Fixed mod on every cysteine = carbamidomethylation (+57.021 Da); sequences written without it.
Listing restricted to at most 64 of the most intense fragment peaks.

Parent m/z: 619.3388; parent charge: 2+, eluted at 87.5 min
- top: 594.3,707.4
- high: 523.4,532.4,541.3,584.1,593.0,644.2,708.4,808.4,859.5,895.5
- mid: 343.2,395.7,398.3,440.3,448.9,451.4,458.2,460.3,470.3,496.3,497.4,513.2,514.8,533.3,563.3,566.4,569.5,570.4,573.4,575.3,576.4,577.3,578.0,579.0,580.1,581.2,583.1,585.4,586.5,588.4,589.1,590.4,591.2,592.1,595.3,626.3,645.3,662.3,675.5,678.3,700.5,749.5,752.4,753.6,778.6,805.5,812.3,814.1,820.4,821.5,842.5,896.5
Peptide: GVWSTLPVNEK[+8.0142] 99%
Modifications: a heavy SILAC label on K11; Molecular formula: C50[13C]6H88N12[15N]2O17; Bonds covered: 7 of 10; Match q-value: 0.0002; Protein's organism: Homo sapiens; Observed mass: 1236.663 Da; Order not fixed by the main ion series: G1-V2, N9-K11
Matched peaks: [(343.2, "b3"), (398.3, "y3"), (497.4, "y4"), (513.2, "b5-H2O"), (541.3, "y9^2"), (594.3, "y5"), (595.3, "y5 iso1"), (644.2, "b6"), (645.3, "b6 iso1"), (707.4, "y6"), (708.4, "y6 iso1"), (808.4, "y7"), (895.5, "y8"), (896.5, "y8 iso1")]

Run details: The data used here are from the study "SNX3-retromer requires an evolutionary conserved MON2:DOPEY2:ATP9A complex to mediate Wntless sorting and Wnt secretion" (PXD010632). Sample species: Homo sapiens. Recorded for this sample: strain: RPE-1; material: cell lysate; extract: GFP nanotrap immunoprecipitation; silac channels: GFP (light), GFP-SNX3 (medium), GFP-SNX12 (heavy). The digestion used trypsin. Run on LTQ Orbitrap Velos, fragmented with CID. Fragment masses are of low resolution, good to about 0.5 m/z.